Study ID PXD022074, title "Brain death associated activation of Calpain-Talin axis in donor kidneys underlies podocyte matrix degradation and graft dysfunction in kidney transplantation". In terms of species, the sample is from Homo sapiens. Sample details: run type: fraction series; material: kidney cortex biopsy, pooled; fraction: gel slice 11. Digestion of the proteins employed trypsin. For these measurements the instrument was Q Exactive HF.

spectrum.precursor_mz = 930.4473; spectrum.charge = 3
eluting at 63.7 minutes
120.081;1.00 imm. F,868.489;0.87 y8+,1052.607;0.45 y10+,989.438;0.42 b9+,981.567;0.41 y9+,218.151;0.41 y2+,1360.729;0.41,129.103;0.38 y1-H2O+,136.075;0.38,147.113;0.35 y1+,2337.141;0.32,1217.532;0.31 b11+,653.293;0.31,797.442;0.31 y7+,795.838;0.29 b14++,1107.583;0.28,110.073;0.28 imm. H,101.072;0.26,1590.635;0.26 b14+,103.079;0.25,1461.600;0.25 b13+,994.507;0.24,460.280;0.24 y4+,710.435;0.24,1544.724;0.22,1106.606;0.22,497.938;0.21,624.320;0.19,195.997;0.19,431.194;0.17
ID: LSDVDRDGMLDDEEFALASHLIEAK
Estimated confidence: fairly confident
Monoisotopic mass: 2788.3225 Da | Explained intensity: 62% | Order taken from the database: L1-M9, L10-D11, D12-E13, S19-L21, I22-E23